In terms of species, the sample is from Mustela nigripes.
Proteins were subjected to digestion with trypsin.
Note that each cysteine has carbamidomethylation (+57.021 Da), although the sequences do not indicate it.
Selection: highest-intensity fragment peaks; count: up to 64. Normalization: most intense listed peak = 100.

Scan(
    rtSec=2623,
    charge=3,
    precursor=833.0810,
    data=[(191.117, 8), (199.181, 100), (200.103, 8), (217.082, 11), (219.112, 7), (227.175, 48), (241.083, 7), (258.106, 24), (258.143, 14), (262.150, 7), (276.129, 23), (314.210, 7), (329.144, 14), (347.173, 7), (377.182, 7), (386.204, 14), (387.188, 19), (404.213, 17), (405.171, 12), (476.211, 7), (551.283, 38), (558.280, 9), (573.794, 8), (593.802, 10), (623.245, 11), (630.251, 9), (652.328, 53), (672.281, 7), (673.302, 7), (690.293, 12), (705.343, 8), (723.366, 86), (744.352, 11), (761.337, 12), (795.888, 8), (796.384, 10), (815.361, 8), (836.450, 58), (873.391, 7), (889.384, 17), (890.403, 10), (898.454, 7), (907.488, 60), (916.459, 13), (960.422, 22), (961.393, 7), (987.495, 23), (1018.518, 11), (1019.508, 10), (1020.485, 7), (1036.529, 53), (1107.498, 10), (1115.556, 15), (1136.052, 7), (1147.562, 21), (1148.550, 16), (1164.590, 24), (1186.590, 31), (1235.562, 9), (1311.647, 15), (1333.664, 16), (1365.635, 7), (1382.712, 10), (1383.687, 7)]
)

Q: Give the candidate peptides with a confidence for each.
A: LLSETDKEAQAFQEALATFQEK, fairly high, 90%

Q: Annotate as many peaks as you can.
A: int(AF-28) at 191.117; a2 at 199.181; int(AQ) at 200.103; int(SE) at 217.082; int(AF) at 219.112; b2 at 227.175; int(QE) at 258.106; y2-18 at 258.143; b3 at 314.210; int(EAQ) at 329.144; int(QAF) at 347.173; int(TFQ) at 377.182; y3-18 at 386.204; y3-17 at 387.188; y3 at 404.213; int(AFQE) at 476.211; y4 at 551.283; b10^2+ at 558.280; y10-18^2+ at 573.794; b11^2+ at 593.802; y5 at 652.328; y6 at 723.366; b14^2+ at 795.888; b14^2+ 13C at 796.384; y7 at 836.450; b8-18 at 898.454; y8 at 907.488; b8 at 916.459; b9 at 987.495; y9-18 at 1018.518; y9-17 at 1019.508; y9 at 1036.529; b10 at 1115.556; y20^2+ at 1136.052; y10-17 at 1147.562; y10 at 1164.590; b11 at 1186.590; y11 at 1311.647; b12 at 1333.664; y12 at 1382.712

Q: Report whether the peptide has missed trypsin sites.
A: Missed cleavage count: 1; located after K7.

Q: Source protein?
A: Tetraspanin (TSPAN8, M3Z1B8, Mustela putorius), residues 127 to 148 (other genes whose proteins hold it: 1).